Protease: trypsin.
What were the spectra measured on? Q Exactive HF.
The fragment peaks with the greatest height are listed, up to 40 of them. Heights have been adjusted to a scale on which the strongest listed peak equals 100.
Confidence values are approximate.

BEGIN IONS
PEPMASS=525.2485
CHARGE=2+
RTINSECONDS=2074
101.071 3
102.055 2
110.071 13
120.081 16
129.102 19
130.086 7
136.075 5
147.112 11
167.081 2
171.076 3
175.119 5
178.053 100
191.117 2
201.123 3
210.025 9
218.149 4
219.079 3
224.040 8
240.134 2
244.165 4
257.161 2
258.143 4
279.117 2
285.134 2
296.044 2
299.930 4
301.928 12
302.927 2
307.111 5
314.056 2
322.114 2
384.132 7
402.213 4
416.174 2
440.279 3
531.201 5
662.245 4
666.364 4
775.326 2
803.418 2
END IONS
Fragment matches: 147.112 [y1 +K], 666.364 [y5], 803.418 [y6 +H], 402.213 [y6²⁺], 384.132 [b3 +DMH], 531.201 [b4 +F], 662.245 [b5 +M], 775.326 [b6 +L], 129.102 [y1-H2O], 130.086 [y1-NH3], 257.161 [y2-H2O], 258.143 [y2-NH3], 219.079 [a2], 416.174 [internal MHF], 101.071 [imm(Q)], 110.071 [imm(H)], 120.081 [imm(F)]
Sequence: DMHFMLQK (99%)
Mods: none | Error: -0.9 ppm | Explained intensity: 36% | Backbone bonds with an ion: 6 of 7 | Measured neutral mass: 1048.482 Da